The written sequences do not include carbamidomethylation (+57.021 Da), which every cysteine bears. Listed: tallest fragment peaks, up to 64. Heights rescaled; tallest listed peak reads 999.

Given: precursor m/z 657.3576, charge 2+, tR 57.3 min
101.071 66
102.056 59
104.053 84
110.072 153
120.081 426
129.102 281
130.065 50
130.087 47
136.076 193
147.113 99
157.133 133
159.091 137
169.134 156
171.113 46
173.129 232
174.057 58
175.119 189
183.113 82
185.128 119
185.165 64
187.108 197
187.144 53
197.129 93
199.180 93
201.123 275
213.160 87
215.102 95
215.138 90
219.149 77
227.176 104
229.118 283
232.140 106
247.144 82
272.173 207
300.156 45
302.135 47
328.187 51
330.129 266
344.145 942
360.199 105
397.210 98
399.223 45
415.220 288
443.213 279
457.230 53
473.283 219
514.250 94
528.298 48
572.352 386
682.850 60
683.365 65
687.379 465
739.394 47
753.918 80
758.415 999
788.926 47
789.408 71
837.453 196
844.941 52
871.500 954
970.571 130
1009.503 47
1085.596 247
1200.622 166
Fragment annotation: 232.140 [y2] | 360.199 [y3] | 473.283 [y4] | 572.352 [y5] | 687.379 [y6] | 758.415 [y7] | 871.500 [y8] | 970.571 [y9] | 1085.596 [y10] | 1200.622 [y11] | 229.118 [b2] | 344.145 [b3] | 443.213 [b4] | 201.123 [a2] | 415.220 [a4] | 157.133 [int(LA-28)] | 185.128 [int(LA)] | 185.165 [int(VL-28)] | 187.108 [int(DV-28)] | 213.160 [int(VL)] | 215.102 [int(DV)] | 300.156 [int(LAD)] | 328.187 [int(DVL)] | 330.129 [int(DDV)] | 399.223 [int(DVLA)] | 101.071 [Imm-Q]
Peptide matches:
#1 IDDVLADVIQRG (confidence 99%)
Mods: none; Elemental formula: C56H96N16O20; Calculated monoisotopic mass: 1312.6987 Da; Error: +1.5 ppm; Share of listed intensity explained: 63%; Bond coverage: 10 of 11; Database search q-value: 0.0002; Protein's organism: Frankia alni

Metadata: The specimen is from Frankia alni. Pellets lysed in LDS buffer with bead-beating, short SDS-PAGE, single-band in-gel reduction, iodoacetamide alkylation and trypsin digestion. NanoLC C18 60 min gradient on a Q Exactive HF, Top20 data-dependent acquisition, spectral counting. Sample conditions: strain: ACN14a. The peptides come from proteins digested with trypsin. Data were collected on Q Exactive HF.